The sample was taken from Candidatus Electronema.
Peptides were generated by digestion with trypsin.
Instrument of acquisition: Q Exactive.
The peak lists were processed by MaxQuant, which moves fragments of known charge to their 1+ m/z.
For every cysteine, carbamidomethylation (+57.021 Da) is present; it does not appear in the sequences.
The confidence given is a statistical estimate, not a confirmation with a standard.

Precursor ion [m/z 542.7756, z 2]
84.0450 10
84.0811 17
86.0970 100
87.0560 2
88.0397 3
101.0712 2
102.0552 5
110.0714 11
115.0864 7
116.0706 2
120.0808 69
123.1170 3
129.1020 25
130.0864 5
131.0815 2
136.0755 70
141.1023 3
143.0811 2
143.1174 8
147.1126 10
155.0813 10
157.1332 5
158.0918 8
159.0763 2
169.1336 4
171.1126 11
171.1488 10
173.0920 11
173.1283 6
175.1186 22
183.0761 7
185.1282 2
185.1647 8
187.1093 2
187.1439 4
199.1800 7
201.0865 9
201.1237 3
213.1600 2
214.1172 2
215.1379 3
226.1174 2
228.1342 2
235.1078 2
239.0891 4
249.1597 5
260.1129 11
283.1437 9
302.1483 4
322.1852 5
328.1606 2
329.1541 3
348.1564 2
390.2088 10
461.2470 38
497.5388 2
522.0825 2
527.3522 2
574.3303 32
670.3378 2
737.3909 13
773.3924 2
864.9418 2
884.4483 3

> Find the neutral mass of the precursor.
1083.537 Da, i.e. (m/z − 1.00728) × 2.

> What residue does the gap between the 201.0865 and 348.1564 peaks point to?
Gap of 147.0699 observed, consistent with residue mass 147.0684 for phenylalanine (F).

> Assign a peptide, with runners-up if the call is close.
EAFYLAASGR [99%]

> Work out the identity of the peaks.
175.12 [y1] | 390.21 [y4] | 461.25 [y5] | 574.33 [y6] | 737.39 [y7] | 201.09 [b2] | 348.16 [b3] | 158.09 [y1-17] | 302.15 [y3-17] | 183.08 [b2-18] | 102.06 [a1] | 173.09 [a2] | 115.09 [int(AA-28)] | 131.08 [int(AS-28)] | 143.08 [int(AA)] | 157.13 [int(LA-28)] | 159.08 [int(AS)] | 185.13 [int(LA)] | 84.05 [imm(E-18)] | 86.10 [imm(L/I)] | 120.08 [imm(F)] | 136.08 [imm(Y)]

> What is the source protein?
Acetolactate synthase (CDV28_11019, A0A521G2R3), residues 143 to 152.